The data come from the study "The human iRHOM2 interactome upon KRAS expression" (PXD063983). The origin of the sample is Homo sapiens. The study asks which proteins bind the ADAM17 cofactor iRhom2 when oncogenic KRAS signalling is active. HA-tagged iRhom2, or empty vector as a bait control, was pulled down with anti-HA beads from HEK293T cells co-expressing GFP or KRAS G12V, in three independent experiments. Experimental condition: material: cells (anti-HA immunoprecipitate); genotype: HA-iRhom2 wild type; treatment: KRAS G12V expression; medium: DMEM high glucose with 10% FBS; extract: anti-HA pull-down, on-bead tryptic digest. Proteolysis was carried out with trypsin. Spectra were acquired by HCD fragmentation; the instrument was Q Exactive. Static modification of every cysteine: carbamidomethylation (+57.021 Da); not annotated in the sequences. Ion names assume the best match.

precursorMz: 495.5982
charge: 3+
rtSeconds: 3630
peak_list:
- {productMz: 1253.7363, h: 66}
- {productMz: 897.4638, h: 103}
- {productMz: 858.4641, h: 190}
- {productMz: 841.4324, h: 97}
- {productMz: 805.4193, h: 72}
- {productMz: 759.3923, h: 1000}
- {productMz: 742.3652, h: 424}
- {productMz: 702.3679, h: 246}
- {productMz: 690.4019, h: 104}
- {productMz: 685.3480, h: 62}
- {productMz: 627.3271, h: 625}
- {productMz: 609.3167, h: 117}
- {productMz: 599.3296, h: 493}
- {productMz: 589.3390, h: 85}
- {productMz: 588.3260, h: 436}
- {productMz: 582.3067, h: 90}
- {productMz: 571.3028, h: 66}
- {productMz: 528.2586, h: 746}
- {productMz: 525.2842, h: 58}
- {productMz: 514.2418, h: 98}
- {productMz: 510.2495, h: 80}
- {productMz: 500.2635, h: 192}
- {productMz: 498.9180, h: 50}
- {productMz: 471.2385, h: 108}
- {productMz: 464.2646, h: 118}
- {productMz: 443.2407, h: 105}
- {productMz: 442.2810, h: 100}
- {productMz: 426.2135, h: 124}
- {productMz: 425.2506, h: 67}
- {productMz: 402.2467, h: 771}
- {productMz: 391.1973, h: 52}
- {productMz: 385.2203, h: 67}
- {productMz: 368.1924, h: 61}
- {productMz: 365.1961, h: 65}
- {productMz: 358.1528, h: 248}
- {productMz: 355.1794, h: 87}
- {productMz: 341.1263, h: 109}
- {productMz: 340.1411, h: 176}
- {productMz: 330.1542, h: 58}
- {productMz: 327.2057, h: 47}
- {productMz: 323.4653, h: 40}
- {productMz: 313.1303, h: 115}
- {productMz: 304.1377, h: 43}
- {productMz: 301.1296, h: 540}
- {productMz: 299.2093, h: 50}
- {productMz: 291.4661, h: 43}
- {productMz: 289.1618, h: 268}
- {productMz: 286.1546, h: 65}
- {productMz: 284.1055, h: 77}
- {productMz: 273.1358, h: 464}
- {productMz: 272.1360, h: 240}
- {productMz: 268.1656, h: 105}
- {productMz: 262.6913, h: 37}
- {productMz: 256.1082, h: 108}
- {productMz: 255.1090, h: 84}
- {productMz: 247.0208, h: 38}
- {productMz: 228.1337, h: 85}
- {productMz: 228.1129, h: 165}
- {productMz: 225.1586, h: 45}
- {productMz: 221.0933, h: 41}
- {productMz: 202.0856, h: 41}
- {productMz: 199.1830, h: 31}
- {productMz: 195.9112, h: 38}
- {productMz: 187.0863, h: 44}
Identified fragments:
289.1618 → y2
402.2467 → y3
588.3260 → y4
702.3679 → y5
759.3923 → y6
858.4641 → y7
301.1296 → b2
358.1528 → b3
471.2385 → b4
528.2586 → b5
627.3271 → b6
897.4638 → b9
272.1360 → y2-NH3
385.2203 → y3-NH3
571.3028 → y4-NH3
286.1546 → y4-NH3++
685.3480 → y5-NH3
742.3652 → y6-NH3
841.4324 → y7-NH3
340.1411 → b3-H2O
510.2495 → b5-H2O
609.3167 → b6-H2O
273.1358 → a2
330.1542 → a3
443.2407 → a4
500.2635 → a5
599.3296 → a6
221.0933 → int YG
228.1337 → int LN
327.2057 → int GLGV
391.1973 → int YGLG
Call: HYGLGVVGNWLNR [confident]
Modified residues: none | Theoretical neutral mass: 1483.7684 Da | Explained intensity: 77% | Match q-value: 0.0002 | Measured neutral mass: 1483.773 Da